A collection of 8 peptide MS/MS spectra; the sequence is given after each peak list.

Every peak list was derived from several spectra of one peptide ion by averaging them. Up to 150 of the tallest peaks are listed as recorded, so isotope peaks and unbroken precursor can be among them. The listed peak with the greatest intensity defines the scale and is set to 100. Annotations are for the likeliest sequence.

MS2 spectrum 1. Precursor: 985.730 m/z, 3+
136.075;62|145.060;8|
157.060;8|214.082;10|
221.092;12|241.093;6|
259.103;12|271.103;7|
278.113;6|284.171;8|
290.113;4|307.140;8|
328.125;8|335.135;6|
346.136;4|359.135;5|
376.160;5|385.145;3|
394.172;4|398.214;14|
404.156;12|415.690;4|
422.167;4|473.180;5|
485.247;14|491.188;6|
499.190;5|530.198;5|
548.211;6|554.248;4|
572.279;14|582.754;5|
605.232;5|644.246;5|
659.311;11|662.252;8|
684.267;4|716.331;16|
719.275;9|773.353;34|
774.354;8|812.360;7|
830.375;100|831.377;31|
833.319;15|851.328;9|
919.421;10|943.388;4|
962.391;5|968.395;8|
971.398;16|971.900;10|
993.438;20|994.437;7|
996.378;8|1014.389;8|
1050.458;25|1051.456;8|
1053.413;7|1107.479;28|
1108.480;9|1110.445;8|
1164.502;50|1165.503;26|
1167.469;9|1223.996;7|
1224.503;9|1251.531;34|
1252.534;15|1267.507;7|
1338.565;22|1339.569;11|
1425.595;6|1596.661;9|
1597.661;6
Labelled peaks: 136.08 Imm-Y, 145.06 GS internal, 221.09 b2, 259.10 GGGS internal, 278.11 b3, 284.17 y2, 307.14 a4, 335.14 b4, 394.17 a5, 398.21 y4, 404.16 b5-H2O, 415.69 y10++, 422.17 b5, 485.25 y5, 491.19 b6-H2O, 548.21 b7-H2O, 554.25 y13++, 572.28 y6, 582.75 y14++, 605.23 b8-H2O, 659.31 y7, 662.25 b9-H2O, 716.33 y8, 719.28 b10-H2O, 773.35 y9, 774.35 y9 isotope, 812.36 y10-H2O, 830.38 y10, 831.38 y10 isotope, 833.32 b12-H2O, 851.33 b12, 962.39 y25-H2O++, 971.40 y25++, 971.90 y25++ isotope, 993.44 y11, 994.44 y11 isotope, 996.38 b13-H2O, 1014.39 b13, 1050.46 y12, 1051.46 y12 isotope, 1107.48 y13, 1108.48 y13 isotope, 1164.50 y14, 1165.50 y14 isotope, 1224.00 y32++, 1224.50 y32++ isotope, 1251.53 y15, 1252.53 y15 isotope, 1267.51 y33++, 1338.57 y16, 1339.57 y16 isotope, 1425.60 y17, 1596.66 y20, 1597.66 y20 isotope
Leading candidate: YGGGSSGGGGGGYGGGSSGGGSSSGGGYGGGSSSGGHK
P(correct): 98%
Formula: C115H167N41O52
Share of listed intensity explained: 86%

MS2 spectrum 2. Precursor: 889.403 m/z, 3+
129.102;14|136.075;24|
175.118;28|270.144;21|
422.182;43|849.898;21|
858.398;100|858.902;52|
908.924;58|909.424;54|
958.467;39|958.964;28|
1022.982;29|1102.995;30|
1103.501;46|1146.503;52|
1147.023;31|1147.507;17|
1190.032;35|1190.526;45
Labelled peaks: 175.12 y1, 270.14 b3-H2O, 422.18 y3, 849.90 b17++, 858.40 y16++, 858.90 y16++ isotope, 908.92 y17++, 909.42 y17++ isotope, 958.47 y18++, 958.96 y18++ isotope, 1022.98 y19++, 1103.00 y20++, 1103.50 y20++ isotope, 1146.50 y21++, 1147.02 y21++ isotope, 1147.51 y21++ 2nd isotope, 1190.03 y22++, 1190.53 y22++ isotope
Leading candidate: SSLSSC(cam)EVTPVGSPRPGTSGWDSC(cam)R
P(correct): 90%
Formula: C108H172N34O41S2
Share of listed intensity explained: 95%

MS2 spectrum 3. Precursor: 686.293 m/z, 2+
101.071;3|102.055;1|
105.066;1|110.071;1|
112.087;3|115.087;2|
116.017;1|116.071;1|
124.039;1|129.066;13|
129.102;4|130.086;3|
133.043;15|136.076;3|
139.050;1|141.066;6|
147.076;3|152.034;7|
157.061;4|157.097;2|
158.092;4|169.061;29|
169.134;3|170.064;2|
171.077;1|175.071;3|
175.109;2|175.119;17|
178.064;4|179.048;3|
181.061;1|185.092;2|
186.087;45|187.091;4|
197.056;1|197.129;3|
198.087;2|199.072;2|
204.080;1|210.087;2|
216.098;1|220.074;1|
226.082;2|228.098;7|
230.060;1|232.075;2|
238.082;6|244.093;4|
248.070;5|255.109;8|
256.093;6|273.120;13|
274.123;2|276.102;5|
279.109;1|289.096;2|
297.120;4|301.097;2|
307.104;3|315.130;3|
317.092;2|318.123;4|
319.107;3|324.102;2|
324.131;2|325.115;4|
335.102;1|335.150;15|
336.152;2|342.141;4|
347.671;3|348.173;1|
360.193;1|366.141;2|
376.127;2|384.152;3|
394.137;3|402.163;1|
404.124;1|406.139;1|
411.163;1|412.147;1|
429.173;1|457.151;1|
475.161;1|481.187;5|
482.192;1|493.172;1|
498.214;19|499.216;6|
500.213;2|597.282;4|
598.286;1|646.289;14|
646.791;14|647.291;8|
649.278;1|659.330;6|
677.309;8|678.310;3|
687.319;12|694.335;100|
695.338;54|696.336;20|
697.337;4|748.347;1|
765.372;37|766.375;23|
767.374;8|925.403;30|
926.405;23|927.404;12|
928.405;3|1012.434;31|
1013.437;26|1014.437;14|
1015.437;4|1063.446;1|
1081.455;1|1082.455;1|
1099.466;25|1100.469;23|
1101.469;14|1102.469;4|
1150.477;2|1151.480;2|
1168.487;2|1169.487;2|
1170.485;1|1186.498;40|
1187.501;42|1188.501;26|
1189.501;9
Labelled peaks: 101.07 Imm-Q, 112.09 Imm-R-NH3, 133.04 Imm-C(cam), 136.08 Imm-Y, 147.08 SS-CO internal, 157.06 SS-H2O internal, 158.09 a2, 169.06 b2-NH3, 169.13 PV-CO internal, 170.06 b2-NH3 isotope, 175.07 SS internal, 175.12 y1, 186.09 b2, 187.09 b2 isotope, 197.13 PV internal, 198.09 QS-H2O internal, 204.08 C(cam)A-CO internal, 216.10 QS internal, 220.07 SC(cam)-CO internal, 230.06 SC(cam)-H2O internal, 232.08 C(cam)A internal, 248.07 SC(cam) internal, 255.11 b3-H2O, 256.09 b3-NH3, 273.12 b3, 274.12 b3 isotope, 301.10 SC(cam)A-H2O internal, 317.09 SSC(cam)-H2O internal, 318.12 y2-NH3, 319.11 SC(cam)A internal, 324.10 YC(cam) internal, 335.10 SSC(cam) internal, 335.15 y2, 336.15 y2 isotope, 342.14 b4-H2O, 360.19 PVY internal, 406.14 SSC(cam)A internal, 429.17 b5-H2O, 481.19 y3-NH3, 482.19 y3-NH3 isotope, 498.21 y3, 499.22 y3 isotope, 500.21 y3 2nd isotope, 597.28 y4, 598.29 y4 isotope, 694.34 y5, 695.34 y5 isotope, 696.34 y5 2nd isotope, 697.34 y5 3rd isotope, 748.35 y6-NH3, 765.37 y6, 766.38 y6 isotope, 767.37 y6 2nd isotope, 925.40 y7, 926.41 y7 isotope, 927.40 y7 2nd isotope, 928.41 y7 3rd isotope, 1012.43 y8, 1013.44 y8 isotope, 1014.44 y8 2nd isotope, 1015.44 y8 3rd isotope, 1081.46 y9-H2O, 1082.46 y9-H2O isotope, 1099.47 y9, 1100.47 y9 isotope, 1101.47 y9 2nd isotope, 1102.47 y9 3rd isotope, 1168.49 y10-H2O, 1169.49 y10-H2O isotope, 1170.49 y10-H2O 2nd isotope, 1186.50 y10, 1187.50 y10 isotope, 1188.50 y10 2nd isotope, 1189.50 y10 3rd isotope
Leading candidate: GQSSSC(cam)APVYC(cam)R
P(correct): 99%
Formula: C54H86N18O20S2
Share of listed intensity explained: 81%

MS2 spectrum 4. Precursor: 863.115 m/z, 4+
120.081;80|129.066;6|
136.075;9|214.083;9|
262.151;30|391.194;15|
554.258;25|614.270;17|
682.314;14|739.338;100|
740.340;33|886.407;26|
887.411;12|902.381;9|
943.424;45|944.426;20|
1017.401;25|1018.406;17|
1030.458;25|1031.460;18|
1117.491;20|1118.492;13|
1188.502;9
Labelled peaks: 120.08 Imm-F, 136.08 Imm-Y, 262.15 y2, 391.19 y3, 554.26 y4, 614.27 b6, 682.31 y5, 739.34 y6, 740.34 y6 isotope, 886.41 y7, 887.41 y7 isotope, 902.38 b10, 943.42 y8, 944.43 y8 isotope, 1017.40 b11, 1018.41 b11 isotope, 1030.46 y9, 1031.46 y9 isotope, 1117.49 y10, 1118.49 y10 isotope
Leading candidate: SGFGQHGSGSDQSSGFGQHGTGSGQSSGFGQYESR
P(correct): 90%
Formula: C141H201N47O56
Share of listed intensity explained: 96%

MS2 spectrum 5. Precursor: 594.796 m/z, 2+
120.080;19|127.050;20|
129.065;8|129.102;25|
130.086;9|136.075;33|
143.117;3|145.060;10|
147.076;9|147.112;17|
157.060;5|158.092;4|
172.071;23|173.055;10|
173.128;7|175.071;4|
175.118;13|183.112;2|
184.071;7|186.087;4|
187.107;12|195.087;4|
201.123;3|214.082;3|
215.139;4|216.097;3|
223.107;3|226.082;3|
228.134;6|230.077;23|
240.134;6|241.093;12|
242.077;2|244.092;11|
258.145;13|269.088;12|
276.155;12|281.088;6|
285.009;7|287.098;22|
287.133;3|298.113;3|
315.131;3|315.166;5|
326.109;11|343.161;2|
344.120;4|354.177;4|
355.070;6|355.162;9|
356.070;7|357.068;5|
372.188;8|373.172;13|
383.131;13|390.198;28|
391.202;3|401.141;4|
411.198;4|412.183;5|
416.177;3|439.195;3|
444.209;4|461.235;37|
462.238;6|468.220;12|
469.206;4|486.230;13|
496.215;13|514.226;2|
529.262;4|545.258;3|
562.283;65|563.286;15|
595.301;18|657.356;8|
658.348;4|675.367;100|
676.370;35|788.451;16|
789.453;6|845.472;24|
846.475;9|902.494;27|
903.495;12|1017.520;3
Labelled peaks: 129.10 y1-H2O, 130.09 y1-NH3, 145.06 GD-CO internal, 147.11 y1, 158.09 AN-CO internal, 172.07 b3, 173.06 GD internal, 186.09 AN internal, 215.14 LT internal, 216.10 NE-CO internal, 226.08 NE-H2O internal, 228.13 GGI internal, 230.08 GGD internal, 244.09 NE internal, 258.15 y2-H2O, 269.09 b4-H2O, 276.16 y2, 287.10 b4, 287.13 TAN internal, 315.13 ANE internal, 326.11 b5-H2O, 343.16 DGGI internal, 344.12 b5, 372.19 y3-H2O, 373.17 y3-NH3, 383.13 b6-H2O, 390.20 y3, 391.20 y3 isotope, 401.14 b6, 416.18 TANE internal, 444.21 y4-NH3, 461.24 y4, 462.24 y4 isotope, 486.23 a7, 496.22 b7-H2O, 514.23 b7, 529.26 y11-NH3++, 545.26 y5-NH3, 562.28 y5, 563.29 y5 isotope, 657.36 y6-H2O, 675.37 y6, 676.37 y6 isotope, 788.45 y7, 789.45 y7 isotope, 845.47 y8, 846.48 y8 isotope, 902.49 y9, 903.50 y9 isotope, 1017.52 y10
Leading candidate: GGGDGGILTANEK
P(correct): 99%
Formula: C48H81N15O20
Share of listed intensity explained: 72%

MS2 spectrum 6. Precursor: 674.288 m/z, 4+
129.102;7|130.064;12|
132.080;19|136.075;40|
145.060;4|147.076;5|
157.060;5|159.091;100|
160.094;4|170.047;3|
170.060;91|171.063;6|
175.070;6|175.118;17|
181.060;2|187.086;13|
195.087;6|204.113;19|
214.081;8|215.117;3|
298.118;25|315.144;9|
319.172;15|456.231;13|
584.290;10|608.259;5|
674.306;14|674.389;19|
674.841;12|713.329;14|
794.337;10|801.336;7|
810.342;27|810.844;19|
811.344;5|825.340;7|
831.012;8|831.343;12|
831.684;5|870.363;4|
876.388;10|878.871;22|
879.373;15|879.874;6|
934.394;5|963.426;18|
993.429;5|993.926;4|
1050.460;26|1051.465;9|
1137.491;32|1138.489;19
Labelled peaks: 136.08 Imm-Y, 145.06 SG internal, 147.08 SS-CO internal, 157.06 SS-H2O internal, 159.09 Imm-W, 160.09 Imm-W isotope, 175.07 SS internal, 175.12 y1, 195.09 HG internal, 298.12 b2-NH3, 315.14 b2, 319.17 y3, 456.23 y4, 584.29 y5, 713.33 y6, 801.34 y16-H2O++, 810.34 b7, 811.34 b7 isotope, 870.36 y17-NH3++, 876.39 y7, 878.87 y17++, 879.37 y17++ isotope, 879.87 y17++ 2nd isotope, 934.39 y18-NH3++, 963.43 y8, 993.43 y19++, 993.93 y19++ isotope, 1050.46 y9, 1051.47 y9 isotope, 1137.49 y10, 1138.49 y10 isotope
Leading candidate: WQSSGYTQHGSGSGHSSSYEQHGSR
P(correct): 99%
Formula: C111H156N38O42
Share of listed intensity explained: 62%

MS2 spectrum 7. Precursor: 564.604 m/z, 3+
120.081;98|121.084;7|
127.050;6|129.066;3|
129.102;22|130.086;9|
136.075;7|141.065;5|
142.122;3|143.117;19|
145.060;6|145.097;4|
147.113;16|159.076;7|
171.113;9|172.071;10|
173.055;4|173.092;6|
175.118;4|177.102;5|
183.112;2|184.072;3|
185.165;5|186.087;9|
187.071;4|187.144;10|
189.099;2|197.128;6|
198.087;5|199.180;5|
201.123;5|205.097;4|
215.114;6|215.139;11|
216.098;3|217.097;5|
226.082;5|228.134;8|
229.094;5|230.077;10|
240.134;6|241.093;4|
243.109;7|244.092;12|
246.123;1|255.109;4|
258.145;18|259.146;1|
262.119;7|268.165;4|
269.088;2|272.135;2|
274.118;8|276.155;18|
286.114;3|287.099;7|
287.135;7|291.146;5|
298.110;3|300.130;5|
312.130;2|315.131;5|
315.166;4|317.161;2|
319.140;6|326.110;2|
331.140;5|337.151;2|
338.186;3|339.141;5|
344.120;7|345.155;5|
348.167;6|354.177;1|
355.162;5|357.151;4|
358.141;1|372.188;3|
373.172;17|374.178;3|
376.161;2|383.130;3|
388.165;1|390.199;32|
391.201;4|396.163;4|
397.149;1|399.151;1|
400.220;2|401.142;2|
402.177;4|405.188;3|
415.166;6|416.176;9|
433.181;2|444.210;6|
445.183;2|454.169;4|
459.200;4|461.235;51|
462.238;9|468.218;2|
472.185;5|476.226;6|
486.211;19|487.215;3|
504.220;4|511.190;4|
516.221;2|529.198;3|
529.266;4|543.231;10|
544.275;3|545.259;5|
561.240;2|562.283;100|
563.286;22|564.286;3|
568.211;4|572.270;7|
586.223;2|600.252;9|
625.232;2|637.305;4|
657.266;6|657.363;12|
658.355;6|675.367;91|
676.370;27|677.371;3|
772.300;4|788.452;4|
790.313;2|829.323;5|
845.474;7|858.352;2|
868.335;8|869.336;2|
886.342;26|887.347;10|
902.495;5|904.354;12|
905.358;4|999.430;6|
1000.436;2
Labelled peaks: 120.08 Imm-F, 121.08 Imm-F isotope, 129.07 GA internal, 129.10 y1-H2O, 130.09 y1-NH3, 143.12 GI-CO internal, 145.06 GD-CO internal, 145.10 TA-CO internal, 147.11 y1, 171.11 GI internal, 172.07 GGG internal, 173.06 GD internal, 173.09 TA internal, 177.10 GF-CO internal, 186.09 AN internal, 187.14 LT-CO internal, 197.13 LT-H2O internal, 205.10 GF internal, 215.14 LT internal, 216.10 NE-CO internal, 226.08 NE-H2O internal, 228.13 GGI internal, 230.08 GGD internal, 243.11 GGGA internal, 244.09 NE internal, 258.15 y2-H2O, 259.15 y2-H2O isotope, 262.12 b3, 276.16 y2, 287.10 GGGD internal, 287.14 TAN internal, 291.15 a4, 315.13 ANE internal, 319.14 b4, 338.19 y6++, 348.17 a5, 372.19 y3-H2O, 373.17 y3-NH3, 374.18 y3-NH3 isotope, 376.16 b5, 390.20 y3, 391.20 y3 isotope, 400.22 LTAN internal, 405.19 a6, 416.18 TANE internal, 433.18 b6, 444.21 y4-NH3, 461.24 y4, 462.24 y4 isotope, 476.23 a7, 486.21 b7-H2O, 487.22 b7-H2O isotope, 504.22 b7, 529.27 y11-NH3++, 543.23 b8-H2O, 544.28 y5-H2O, 545.26 y5-NH3, 561.24 b8, 562.28 y5, 563.29 y5 isotope, 564.29 y5 2nd isotope, 600.25 b9-H2O, 657.36 y6-H2O, 658.36 y6-H2O isotope, 675.37 y6, 676.37 y6 isotope, 677.37 y6 2nd isotope, 772.30 b11-H2O, 788.45 y7, 790.31 b11, 829.32 b12-H2O, 845.47 y8, 886.34 b13-H2O, 887.35 b13-H2O isotope, 902.50 y9, 904.35 b13, 905.36 b13 isotope, 999.43 b14-H2O, 1000.44 b14-H2O isotope
Leading candidate: GGFGGGAGGGDGGILTANEK
P(correct): 99%
Formula: C70H110N22O27
Share of listed intensity explained: 79%

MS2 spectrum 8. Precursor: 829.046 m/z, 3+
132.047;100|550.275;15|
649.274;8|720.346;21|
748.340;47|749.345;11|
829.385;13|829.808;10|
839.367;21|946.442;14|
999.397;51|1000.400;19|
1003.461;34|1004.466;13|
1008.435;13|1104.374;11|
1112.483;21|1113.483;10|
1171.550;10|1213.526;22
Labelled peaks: 550.28 y4, 649.27 b6, 720.35 a7, 748.34 b7, 749.35 b7 isotope, 839.37 y7, 946.44 b9, 999.40 y8, 1000.40 y8 isotope, 1003.46 b10, 1004.47 b10 isotope, 1112.48 y9, 1113.48 y9 isotope, 1171.55 b12, 1213.53 y10
Leading candidate: ASRSC(cam)SVPTGPATTIC(cam)SSDKSC(cam)R
P(correct): 90%
Formula: C96H165N33O38S3
Share of listed intensity explained: 68%

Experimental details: Source species: Homo sapiens. Note that fragmentation was by HCD.